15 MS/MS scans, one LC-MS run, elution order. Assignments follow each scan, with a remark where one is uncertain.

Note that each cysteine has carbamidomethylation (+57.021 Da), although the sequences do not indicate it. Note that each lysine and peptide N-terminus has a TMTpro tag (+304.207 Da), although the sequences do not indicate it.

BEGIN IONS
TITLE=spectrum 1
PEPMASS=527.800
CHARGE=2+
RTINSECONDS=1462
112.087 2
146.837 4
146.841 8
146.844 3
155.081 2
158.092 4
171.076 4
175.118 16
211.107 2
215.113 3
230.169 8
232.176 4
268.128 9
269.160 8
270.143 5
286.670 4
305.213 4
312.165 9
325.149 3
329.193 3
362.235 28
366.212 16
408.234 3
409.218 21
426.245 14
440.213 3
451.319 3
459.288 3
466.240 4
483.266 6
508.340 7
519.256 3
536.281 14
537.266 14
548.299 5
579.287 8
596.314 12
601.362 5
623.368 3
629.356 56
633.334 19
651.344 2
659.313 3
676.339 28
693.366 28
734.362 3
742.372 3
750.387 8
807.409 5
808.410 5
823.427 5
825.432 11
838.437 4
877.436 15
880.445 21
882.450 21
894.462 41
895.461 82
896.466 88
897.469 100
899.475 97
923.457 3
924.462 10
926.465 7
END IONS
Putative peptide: GPP(+15.99)GPPGR (high)
Matched peaks: immonium R-NH3 112.087; y1-NH3 158.092; y1 175.118; y2-NH3 215.113; internal-PP(+15.99)G 268.128; cleaved tag 305.213; y3-NH3 312.165; y3 329.193; b1 362.235; y4-H2O 408.234; y4-NH3 409.218; y4 426.245; b2 459.288; y5-NH3 466.240; y5 483.266; internal-PP(+15.99)GPPG 519.256; y6-NH3 579.287; y6 596.314; a4 601.362; b4 629.356; y7-NH3 676.339; y7 693.366

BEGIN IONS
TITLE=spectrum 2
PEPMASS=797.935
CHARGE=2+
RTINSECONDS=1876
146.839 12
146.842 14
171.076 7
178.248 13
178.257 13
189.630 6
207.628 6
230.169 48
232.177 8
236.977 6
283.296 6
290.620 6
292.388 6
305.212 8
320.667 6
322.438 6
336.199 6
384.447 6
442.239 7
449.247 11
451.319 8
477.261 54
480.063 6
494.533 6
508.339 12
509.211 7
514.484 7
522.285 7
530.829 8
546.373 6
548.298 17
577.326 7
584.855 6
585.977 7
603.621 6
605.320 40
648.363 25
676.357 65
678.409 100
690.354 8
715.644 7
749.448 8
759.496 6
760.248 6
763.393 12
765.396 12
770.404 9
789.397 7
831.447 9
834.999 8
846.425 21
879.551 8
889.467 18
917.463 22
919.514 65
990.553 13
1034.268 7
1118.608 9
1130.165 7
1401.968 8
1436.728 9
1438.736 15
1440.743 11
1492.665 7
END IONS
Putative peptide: GDAGAP(+15.99)GAP(+15.99)GGK (moderate)
Matched peaks: internal-P(+15.99)G 171.076; cleaved tag 305.212; y1 451.319; b2 477.261; y2 508.339; b3 548.298; a4 577.326; b4 605.320; a5 648.363; b5 676.357; y4 678.409; y5 749.448; b6 789.397; b7 846.425; a8 889.467; b8 917.463; y7 919.514; y8 990.553; y10 1118.608

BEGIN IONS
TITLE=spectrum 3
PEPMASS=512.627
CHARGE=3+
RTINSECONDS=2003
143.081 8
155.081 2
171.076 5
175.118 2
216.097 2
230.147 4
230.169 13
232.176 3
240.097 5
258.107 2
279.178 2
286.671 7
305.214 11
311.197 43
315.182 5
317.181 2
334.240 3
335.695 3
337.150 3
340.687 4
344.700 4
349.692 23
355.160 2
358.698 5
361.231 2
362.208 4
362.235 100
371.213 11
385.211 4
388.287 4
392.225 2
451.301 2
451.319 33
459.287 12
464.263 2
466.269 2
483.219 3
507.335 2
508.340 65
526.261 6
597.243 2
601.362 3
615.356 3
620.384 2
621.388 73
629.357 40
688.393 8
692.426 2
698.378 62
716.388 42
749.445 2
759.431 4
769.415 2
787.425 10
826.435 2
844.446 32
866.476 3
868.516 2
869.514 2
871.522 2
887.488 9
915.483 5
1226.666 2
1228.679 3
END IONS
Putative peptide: GPP(+15.99)GSAGAP(+15.99)GK (moderate)
Matched peaks: internal-P(+15.99)G-CO 143.081; internal-P(+15.99)G 171.076; internal-GSA 216.097; internal-P(+15.99)GS-H2O 240.097; internal-P(+15.99)GS 258.107; cleaved tag 305.214; y3(2+) 311.197; a1 334.240; internal-PP(+15.99)GS 355.160; b1 362.235; y1 451.319; b2 459.287; internal-PP(+15.99)GSAG 483.219; y2 508.340; a4 601.362; y3 621.388; b4 629.357; a5 688.393; y4 692.426; b5-H2O 698.378; b5 716.388; y5 749.445; a6 759.431; b6-H2O 769.415; b6 787.425; b7-H2O 826.435; b7 844.446; a8 887.488; b8 915.483

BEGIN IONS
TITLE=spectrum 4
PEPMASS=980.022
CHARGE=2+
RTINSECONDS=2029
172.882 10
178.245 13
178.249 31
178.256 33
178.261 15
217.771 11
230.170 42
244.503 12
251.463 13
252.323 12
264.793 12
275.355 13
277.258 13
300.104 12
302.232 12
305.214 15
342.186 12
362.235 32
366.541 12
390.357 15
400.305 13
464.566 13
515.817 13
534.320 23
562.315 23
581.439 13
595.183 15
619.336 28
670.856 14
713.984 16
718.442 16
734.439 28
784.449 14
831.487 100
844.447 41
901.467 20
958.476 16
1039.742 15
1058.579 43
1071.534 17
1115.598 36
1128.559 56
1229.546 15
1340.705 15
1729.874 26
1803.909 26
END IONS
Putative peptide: GP(+15.99)SGPQGP(+15.99)GGP(+15.99)P(+15.99)GPK (low); else GP(+15.99)SGPQGP(+15.99)GGPP(+15.99)GP(+15.99)K (very low)
Matched peaks for the leading candidate: cleaved tag 305.214; b1 362.235; a3 534.320; b3 562.315; b4 619.336; y11(2+) 670.856; y4 718.442; y5 831.487; b6 844.447; b7 901.467; y8 1058.579; b9 1071.534; y9 1115.598; b10 1128.559; y11 1340.705

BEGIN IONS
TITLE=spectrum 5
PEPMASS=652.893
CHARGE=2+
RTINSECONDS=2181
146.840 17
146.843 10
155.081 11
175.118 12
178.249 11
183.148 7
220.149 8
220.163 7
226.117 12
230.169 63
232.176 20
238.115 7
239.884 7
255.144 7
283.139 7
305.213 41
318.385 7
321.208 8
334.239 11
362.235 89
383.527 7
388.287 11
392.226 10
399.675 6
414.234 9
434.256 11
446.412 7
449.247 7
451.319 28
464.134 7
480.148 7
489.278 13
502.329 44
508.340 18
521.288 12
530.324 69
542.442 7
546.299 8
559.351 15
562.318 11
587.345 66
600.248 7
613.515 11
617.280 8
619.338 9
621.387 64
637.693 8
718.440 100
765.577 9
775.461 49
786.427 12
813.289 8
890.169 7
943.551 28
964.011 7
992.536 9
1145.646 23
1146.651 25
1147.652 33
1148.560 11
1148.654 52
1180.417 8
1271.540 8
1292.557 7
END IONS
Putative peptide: GPAGPP(+15.99)GK (moderate)
Matched peaks: internal-GP 155.081; internal-PAG 226.117; cleaved tag 305.213; a1 334.239; b1 362.235; y1 451.319; a3 502.329; y2 508.340; b3 530.324; a4 559.351; b4 587.345; y3 621.387; y4 718.440; y5 775.461; y7 943.551

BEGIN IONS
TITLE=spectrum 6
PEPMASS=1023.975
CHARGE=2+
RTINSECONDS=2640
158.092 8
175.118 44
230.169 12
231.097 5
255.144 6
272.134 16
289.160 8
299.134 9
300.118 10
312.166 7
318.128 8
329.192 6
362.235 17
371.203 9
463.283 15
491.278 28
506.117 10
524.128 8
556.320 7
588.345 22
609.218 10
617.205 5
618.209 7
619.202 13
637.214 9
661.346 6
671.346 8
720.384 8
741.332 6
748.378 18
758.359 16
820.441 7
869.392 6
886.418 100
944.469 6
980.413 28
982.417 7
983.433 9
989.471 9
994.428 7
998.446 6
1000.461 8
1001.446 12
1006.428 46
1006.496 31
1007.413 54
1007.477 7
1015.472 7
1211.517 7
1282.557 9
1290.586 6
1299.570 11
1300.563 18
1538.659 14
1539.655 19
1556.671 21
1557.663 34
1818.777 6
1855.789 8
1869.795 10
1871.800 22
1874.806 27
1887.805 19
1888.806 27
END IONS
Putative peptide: GEP(+15.99)GSP(+15.99)GENGAP(+15.99)GQMGPR (moderate)
Matched peaks: y1-NH3 158.092; y1 175.118; y2-NH3 255.144; internal-P(+15.99)GQ 299.134; internal-EP(+15.99)G 300.118; y3-NH3 312.166; y3 329.192; b1 362.235; a2 463.283; b2 491.278; b4 661.346; a5 720.384; y7-NH3 741.332; b5 748.378; y7 758.359; y9-NH3 869.392; y9 886.418; y10-NH3 983.433; y10 1000.461; y13 1299.570; y16-H2O 1538.659; y16-NH3 1539.655; y16 1556.671; y16 13C 1557.663; b17-NH3 1855.789

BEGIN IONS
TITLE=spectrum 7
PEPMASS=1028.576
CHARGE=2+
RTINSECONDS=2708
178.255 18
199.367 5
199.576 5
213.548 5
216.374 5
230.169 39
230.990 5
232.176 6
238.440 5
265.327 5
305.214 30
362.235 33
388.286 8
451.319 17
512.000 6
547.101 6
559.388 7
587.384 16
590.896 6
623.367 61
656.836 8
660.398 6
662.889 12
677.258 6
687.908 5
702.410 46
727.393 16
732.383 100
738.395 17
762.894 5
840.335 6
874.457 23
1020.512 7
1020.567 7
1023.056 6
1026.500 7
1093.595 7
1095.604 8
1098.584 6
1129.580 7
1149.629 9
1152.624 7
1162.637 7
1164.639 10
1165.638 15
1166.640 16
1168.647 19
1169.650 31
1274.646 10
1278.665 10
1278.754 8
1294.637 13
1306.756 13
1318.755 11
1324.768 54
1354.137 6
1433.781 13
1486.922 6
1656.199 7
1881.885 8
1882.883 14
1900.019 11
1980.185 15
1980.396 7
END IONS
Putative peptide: GPTGDPGKN(+0.98)GDK (moderate)
Matched peaks: cleaved tag 305.214; b1 362.235; y1 451.319; internal-PGK 587.384; y3 623.367; y7(2+) 662.889; internal-DPGK 702.410; b5 732.383; y4 738.395; internal-PGKN(+0.98)GD 874.457; y7-H2O 1306.756; b8 1318.755; y7 1324.768; b9 1433.781

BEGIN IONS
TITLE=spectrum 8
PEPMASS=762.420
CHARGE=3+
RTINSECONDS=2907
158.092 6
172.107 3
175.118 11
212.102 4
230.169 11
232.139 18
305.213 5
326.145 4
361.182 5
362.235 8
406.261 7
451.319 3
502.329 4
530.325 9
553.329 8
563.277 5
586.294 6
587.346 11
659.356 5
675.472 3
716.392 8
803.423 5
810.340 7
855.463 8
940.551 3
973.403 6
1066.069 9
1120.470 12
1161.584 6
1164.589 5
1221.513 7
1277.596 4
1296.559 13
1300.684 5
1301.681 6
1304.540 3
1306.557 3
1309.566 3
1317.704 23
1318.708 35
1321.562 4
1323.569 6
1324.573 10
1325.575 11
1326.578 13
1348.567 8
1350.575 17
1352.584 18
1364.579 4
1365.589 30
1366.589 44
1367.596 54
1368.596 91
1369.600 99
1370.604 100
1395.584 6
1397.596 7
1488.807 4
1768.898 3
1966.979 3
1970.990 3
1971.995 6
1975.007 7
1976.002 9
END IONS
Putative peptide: GPAGPNGIP(+15.99)GEKGPAGER (very low)
Matched peaks: y1-NH3 158.092; y1 175.118; cleaved tag 305.213; y3 361.182; b1 362.235; a3 502.329; b3 530.325; y6 586.294; b4 587.346; y10(2+) 659.356; b7 855.463; y10-NH3 1300.684; y10-NH3 13C 1301.681; y10 1317.704; y10 13C 1318.708

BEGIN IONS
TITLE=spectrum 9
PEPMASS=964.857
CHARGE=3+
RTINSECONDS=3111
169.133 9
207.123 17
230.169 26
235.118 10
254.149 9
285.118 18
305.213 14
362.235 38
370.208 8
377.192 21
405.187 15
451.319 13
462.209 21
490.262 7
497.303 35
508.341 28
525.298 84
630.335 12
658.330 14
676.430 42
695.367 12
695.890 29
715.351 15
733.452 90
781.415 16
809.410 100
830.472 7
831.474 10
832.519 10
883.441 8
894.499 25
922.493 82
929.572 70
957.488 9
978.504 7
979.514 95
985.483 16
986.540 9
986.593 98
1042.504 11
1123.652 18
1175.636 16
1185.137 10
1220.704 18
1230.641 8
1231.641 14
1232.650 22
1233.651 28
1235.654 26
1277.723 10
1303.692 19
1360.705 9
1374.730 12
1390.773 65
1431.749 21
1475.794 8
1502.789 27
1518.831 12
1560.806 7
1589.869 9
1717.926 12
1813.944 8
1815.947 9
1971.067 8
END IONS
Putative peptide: GYP(+15.99)GNIGPVGAAGAP(+15.99)GPHGPVGPAGK (moderate)
Matched peaks: internal-PH-CO 207.123; internal-PH 235.118; internal-GPV 254.149; internal-P(+15.99)GN 285.118; cleaved tag 305.213; b1 362.235; internal-P(+15.99)GPH 405.187; y1 451.319; internal-P(+15.99)GPHG 462.209; a2 497.303; y2 508.341; b2 525.298; y4 676.430; b4 695.367; y12(2+) 695.890; y5 733.452; a5 781.415; b5 809.410; y6 832.519; a6 894.499; b6 922.493; y7 929.572; b7 979.514; y8 986.593; y9 1123.652; b9 1175.636; y10 1220.704; b10 1232.650; b10 13C 1233.651; y11 1277.723; b11 1303.692; b12 1374.730; y12 1390.773; b13 1431.749; b14 1502.789; y14 1518.831; y15 1589.869; y17 1717.926; y20 1971.067

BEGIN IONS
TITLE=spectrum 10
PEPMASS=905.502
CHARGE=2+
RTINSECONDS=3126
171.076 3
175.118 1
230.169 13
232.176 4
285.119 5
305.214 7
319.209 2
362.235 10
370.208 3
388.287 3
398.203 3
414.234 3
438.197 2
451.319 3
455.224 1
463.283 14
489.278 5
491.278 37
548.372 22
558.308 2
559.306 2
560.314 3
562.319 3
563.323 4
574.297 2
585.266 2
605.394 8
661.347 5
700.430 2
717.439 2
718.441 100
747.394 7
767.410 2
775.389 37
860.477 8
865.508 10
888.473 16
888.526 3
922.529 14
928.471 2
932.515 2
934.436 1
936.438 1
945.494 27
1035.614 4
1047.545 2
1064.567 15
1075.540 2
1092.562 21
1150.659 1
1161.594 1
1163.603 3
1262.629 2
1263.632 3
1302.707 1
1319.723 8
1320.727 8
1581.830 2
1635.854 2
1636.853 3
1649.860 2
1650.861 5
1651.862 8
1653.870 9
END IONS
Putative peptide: GEP(+15.99)GNIGFP(+15.99)GPK (moderate)
Matched peaks: internal-P(+15.99)G 171.076; internal-P(+15.99)GN 285.119; cleaved tag 305.214; b1 362.235; internal-P(+15.99)GNI 398.203; y1 451.319; internal-P(+15.99)GNIG 455.224; a2 463.283; b2 491.278; y2 548.372; y3 605.394; b4 661.347; y4-H2O 700.430; y4 718.441; a5 747.394; b5 775.389; a6 860.477; y5 865.508; b6 888.473; y6 922.529; b7-NH3 928.471; b7 945.494; y7 1035.614; a8 1064.567; b8-NH3 1075.540; b8 1092.562; b10 1262.629; b10 13C 1263.632; y10-NH3 1302.707; y10 1319.723; y10 13C 1320.727

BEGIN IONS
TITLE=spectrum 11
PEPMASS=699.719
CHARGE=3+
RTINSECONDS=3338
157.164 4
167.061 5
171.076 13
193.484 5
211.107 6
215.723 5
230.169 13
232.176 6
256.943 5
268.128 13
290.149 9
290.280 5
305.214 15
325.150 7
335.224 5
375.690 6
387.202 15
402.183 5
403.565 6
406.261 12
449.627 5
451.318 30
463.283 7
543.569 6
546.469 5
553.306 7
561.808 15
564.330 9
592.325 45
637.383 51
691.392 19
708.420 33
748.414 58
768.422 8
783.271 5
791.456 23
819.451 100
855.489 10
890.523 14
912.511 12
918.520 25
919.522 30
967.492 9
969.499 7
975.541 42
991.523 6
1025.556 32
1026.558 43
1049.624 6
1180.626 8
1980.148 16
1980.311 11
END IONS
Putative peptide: TGEVGAVGPP(+15.99)GFAGEK (moderate)
Matched peaks: internal-P(+15.99)G 171.076; internal-PP(+15.99) 211.107; internal-GPP(+15.99) 268.128; cleaved tag 305.214; internal-GPP(+15.99)G 325.150; b1 406.261; y1 451.318; b2 463.283; y8(2+) 561.808; a3 564.330; b3 592.325; y3 637.383; b4 691.392; y4 708.420; b5 748.414; a6 791.456; b6 819.451; y5 855.489; a7 890.523; y6 912.511; b7 918.520; b8 975.541; y7 1025.556

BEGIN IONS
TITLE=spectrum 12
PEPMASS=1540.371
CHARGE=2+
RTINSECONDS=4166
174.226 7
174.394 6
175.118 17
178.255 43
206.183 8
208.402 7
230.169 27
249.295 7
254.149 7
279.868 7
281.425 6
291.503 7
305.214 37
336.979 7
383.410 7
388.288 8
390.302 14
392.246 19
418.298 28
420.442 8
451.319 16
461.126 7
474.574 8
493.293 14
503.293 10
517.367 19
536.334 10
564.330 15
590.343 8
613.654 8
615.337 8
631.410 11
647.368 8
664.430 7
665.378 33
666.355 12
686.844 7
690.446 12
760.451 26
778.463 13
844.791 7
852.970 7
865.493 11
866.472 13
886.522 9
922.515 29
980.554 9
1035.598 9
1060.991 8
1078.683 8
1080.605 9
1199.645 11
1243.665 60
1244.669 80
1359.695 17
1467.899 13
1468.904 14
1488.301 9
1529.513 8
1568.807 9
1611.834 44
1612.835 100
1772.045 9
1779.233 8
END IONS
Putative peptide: STATISGLKPGVDYTITVYAVTGR with an M+1 precursor (very high)
Matched peaks: y1 175.118; internal-PGV 254.149; cleaved tag 305.214; b1 392.246; b2 493.293; y5 503.293; a3 536.334; b3 564.330; b4-H2O 647.368; b4 665.378; y6 666.355; internal-SGLK 690.446; b5-H2O 760.451; b5 778.463; b6 865.493; y8 866.472; b7 922.515; b8 1035.598; y10 1080.605; y11 1243.665; y11 13C 1244.669; b9 1467.899; b9 13C 1468.904; y15 1611.834; y15 13C 1612.835

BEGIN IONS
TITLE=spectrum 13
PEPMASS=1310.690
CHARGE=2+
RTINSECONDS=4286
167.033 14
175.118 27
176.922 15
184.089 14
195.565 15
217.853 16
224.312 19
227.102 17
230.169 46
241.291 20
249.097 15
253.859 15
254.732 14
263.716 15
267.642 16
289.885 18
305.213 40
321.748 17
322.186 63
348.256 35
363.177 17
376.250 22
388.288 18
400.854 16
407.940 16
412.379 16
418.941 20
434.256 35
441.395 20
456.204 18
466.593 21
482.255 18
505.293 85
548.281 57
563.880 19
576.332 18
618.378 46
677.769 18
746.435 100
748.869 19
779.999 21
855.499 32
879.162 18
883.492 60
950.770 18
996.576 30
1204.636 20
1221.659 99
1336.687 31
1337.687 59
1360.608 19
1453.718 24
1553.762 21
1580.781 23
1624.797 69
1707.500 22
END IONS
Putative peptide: AELQHIATDDNLVFTVPEFR with an M+1 precursor (very high)
Matched peaks: y1 175.118; internal-PE 227.102; cleaved tag 305.213; y2 322.186; a1 348.256; b1 376.250; b2 505.293; y4 548.281; b3 618.378; b4 746.435; a5 855.499; b5 883.492; b6 996.576; y10-NH3 1204.636; y10 1221.659; y11 1336.687; y11 13C 1337.687

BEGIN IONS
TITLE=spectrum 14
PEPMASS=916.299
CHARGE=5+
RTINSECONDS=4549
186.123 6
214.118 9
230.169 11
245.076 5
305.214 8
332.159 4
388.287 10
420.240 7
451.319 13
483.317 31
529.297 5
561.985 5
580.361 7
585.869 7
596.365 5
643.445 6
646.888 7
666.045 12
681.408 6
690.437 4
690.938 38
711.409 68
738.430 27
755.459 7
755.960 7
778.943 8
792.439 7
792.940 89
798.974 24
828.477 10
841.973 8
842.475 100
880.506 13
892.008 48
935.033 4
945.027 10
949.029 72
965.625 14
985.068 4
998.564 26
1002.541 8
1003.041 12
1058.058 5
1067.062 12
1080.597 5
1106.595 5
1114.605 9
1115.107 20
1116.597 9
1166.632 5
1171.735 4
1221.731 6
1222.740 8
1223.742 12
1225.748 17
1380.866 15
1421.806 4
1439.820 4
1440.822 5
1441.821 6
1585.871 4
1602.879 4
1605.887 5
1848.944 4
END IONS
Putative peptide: DLKPETEYVVNVYSVVEDEYSEPLKGTEK with an M+1 precursor (very high)
Matched peaks: internal-VN-CO 186.123; internal-VN 214.118; internal-ED 245.076; cleaved tag 305.214; b1 420.240; y1 451.319; b3(2+) 483.317; y2 580.361; y5(2+) 585.869; b5(2+) 596.365; internal-LKP 643.445; b6(2+) 646.888; y3 681.408; y7(2+) 690.938; b7(2+) 711.409; y4 738.430; y8(2+) 755.459; y8(2+) 13C 755.960; b8(2+) 792.940; y9(2+) 798.974; b9(2+) 842.475; y10(2+) 880.506; b10(2+) 892.008; y11(2+) 945.027; b11(2+) 949.029; b3 965.625; b12(2+) 998.564; y12(2+) 1002.541; y12(2+) 13C 1003.041; y13-H2O(2+) 1058.058; y13(2+) 1067.062; b14-H2O(2+) 1114.605; b14-NH3(2+) 1115.107; y14(2+) 1116.597; y7 1380.866; b7 1421.806

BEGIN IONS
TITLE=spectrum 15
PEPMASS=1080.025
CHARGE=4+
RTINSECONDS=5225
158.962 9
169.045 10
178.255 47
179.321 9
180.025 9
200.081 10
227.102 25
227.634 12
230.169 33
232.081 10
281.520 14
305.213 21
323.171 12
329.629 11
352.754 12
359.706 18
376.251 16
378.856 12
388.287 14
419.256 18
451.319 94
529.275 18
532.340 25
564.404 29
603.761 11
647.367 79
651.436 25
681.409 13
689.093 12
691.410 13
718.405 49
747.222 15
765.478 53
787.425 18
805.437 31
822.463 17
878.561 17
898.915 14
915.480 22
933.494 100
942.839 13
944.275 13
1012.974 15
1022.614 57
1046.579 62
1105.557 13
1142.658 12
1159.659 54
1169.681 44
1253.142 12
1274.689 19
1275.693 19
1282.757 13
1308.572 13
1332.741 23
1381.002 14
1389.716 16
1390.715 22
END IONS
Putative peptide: NIDASQLLDDGNGENYVDYADGMEEIFGSLNSLK with an M+2 precursor (low); else NIDASQLLDDGN(+0.98)GENYVDYADGMEEIFGSLNSLK with an M+1 precursor (very low); else NIDASQLLDDGNGEN(+0.98)YVDYADGMEEIFGSLNSLK with an M+1 precursor (very low)
Matched peaks for the leading candidate: cleaved tag 305.213; b1 419.256; y1 451.319; b2 532.340; y2 564.404; b3 647.367; y3 651.436; b4 718.405; y4 765.478; b5-H2O 787.425; b5 805.437; y5 878.561; b6-H2O 915.480; b6 933.494; y7 1022.614; b7 1046.579; b8 1159.659; y8 1169.681; b9 1274.689; b9 13C 1275.693; y9 1282.757; b10 1389.716; b10 13C 1390.715

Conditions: The origin of the sample is Homo sapiens. Sample conditions: strain: IMR-90; material: lung fibroblast culture supernatant (secretome); method: TMT multiplexed, Orbitrap Fusion Lumos; extract: tryptic peptides. Protease: trypsin.